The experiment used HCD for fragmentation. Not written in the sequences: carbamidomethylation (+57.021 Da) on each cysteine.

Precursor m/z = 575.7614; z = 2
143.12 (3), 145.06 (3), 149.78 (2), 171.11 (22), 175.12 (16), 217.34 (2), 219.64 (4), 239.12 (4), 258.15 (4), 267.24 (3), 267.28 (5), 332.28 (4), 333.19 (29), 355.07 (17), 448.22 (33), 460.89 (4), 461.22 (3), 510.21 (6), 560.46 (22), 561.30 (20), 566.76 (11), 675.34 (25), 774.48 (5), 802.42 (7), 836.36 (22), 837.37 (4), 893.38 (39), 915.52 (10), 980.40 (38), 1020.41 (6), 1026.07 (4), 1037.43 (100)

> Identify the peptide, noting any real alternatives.
* IGSGCN(deam)LDSAR (99%)

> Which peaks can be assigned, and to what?
143.12 a2+; 145.06 int(GS); 171.11 b2+; 175.12 y1+; 258.15 b3+; 333.19 y3+; 448.22 y4+; 510.21 y10-H2O++; 561.30 y5+; 566.76 precursor-H2O++; 836.36 y7+; 893.38 y8+; 980.40 y9+; 1020.41 y10-NH3+; 1037.43 y10+

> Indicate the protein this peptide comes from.
L-lactate dehydrogenase C chain (LDHC, P07864), residues 159 to 169 (other genes whose proteins hold it: 3).

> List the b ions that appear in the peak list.
b2 and b3.